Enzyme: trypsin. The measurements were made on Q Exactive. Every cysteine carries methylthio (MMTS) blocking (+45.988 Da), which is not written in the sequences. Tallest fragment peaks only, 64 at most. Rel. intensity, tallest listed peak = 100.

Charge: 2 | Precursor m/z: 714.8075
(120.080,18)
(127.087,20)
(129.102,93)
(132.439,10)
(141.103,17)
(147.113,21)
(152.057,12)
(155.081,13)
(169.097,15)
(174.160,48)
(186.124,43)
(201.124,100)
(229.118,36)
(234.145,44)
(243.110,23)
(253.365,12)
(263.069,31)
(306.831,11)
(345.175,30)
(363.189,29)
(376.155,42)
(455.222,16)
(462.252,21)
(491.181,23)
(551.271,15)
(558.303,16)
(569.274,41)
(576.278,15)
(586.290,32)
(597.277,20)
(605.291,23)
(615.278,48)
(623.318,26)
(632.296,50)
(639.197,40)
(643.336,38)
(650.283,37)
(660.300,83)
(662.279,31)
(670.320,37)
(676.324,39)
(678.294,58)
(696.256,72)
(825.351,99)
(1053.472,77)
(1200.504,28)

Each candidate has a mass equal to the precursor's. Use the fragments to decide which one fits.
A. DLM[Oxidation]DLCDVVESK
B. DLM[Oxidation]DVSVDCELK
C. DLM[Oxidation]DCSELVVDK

Choice A, DLM[Oxidation]DLCDVVESK. The counts of b and y ions that match are 10 for A, 6 for B and 6 for C.

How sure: 99%
Interpreted peaks: 129.102: y_1-H2O+; 147.113: y_1+; 201.124: a_2+; 229.118: b_2+; 234.145: y_2+; 345.175: y_3-H2O+; 363.189: y_3+; 376.155: b_3+; 462.252: y_4+; 491.181: b_4+; 825.351: y_7+; 1053.472: y_9+; 1200.504: y_10+